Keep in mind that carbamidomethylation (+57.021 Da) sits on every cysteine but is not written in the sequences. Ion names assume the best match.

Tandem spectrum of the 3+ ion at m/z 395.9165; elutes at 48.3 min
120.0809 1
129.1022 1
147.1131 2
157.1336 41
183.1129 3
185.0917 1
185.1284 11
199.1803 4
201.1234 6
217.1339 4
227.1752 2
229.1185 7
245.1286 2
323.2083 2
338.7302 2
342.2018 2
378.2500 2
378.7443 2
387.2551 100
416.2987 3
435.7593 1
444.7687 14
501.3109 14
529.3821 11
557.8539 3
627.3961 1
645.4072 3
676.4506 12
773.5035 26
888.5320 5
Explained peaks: {"147.1131": "y1", "416.2987": "y3", "529.3821": "y4", "676.4506": "y5", "338.7302": "y5++", "773.5035": "y6", "387.2551": "y6++", "888.5320": "y7", "444.7687": "y7++", "501.3109": "y8++", "557.8539": "y9++", "185.1284": "b2", "129.1022": "y1-H2O", "378.7443": "y6-NH3++", "435.7593": "y7-H2O++", "157.1336": "a2", "199.1803": "int. LL-CO", "201.1234": "int. LD-CO", "217.1339": "int. PF-CO", "227.1752": "int. LL", "229.1185": "int. LD", "245.1286": "int. PF", "342.2018": "int. LLD", "627.3961": "int. PFLRL", "120.0809": "immonium F"}
Assignment: ALLDPFLRLK 99%
Modified residues: none; Molecular formula: C57H96N14O13; Theoretical neutral mass: 1184.7281 Da; Backbone bonds with an ion: 8 of 9; Observed mass: 1184.728 Da; Stretches of unproven order: R8-L9

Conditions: Sample details: run type: standard. Fragmentation = HCD. Source: synthetic peptides.